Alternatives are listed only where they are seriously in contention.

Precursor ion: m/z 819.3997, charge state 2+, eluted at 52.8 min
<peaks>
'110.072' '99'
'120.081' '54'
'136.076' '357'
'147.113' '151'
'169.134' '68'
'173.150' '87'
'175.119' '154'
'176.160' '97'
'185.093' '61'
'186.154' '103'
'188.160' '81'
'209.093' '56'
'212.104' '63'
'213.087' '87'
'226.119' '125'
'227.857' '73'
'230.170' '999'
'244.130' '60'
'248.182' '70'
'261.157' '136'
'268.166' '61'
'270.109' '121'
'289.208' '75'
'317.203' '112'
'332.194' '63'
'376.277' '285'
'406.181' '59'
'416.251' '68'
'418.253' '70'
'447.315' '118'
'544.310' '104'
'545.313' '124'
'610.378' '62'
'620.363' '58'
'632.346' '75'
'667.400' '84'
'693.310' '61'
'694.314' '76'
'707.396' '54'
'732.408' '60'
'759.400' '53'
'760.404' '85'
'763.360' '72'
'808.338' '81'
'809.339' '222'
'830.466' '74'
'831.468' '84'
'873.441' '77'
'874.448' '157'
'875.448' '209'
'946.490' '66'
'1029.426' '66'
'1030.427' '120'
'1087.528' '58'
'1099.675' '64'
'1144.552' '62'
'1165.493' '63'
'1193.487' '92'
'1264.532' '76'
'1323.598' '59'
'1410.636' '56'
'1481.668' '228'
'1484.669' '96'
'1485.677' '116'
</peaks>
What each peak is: 376.277 y1, 447.315 y2, 610.378 y3, 667.400 y4, 830.466 y5, 317.203 b1, 418.253 b2, 693.310 b4, 808.338 b5, 289.208 a1, 136.076 imm. Y, 230.170 tag ion
Best match: [+229.1629]-STC[+57.0215]DDYGYAK[+229.1629]
Confidence in the match: high
PTMs: a TMT 6/10/11-plex tag on the N-terminus, carbamidomethylation on C3 and a TMT 6/10/11-plex tag on K10
Molecular formula: C65[13C]8H110N14[15N]2O24S
Precursor mass error: +2.4 ppm
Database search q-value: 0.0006
Protein: Cytochrome c oxidase assembly factor 7 homolog (Coa7, Q9W5N0)
Residues: 58-67
Species: Drosophila melanogaster
Order taken from the database: C3-D4

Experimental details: Organism of origin: Drosophila melanogaster. Sample details: extract: iPOND streptavidin pull-down of EdU-labelled nascent chromatin; multiplexed conditions: EdU pulse and thymidine chase replicates. Digestion was done with trypsin. The experiment used HCD for fragmentation.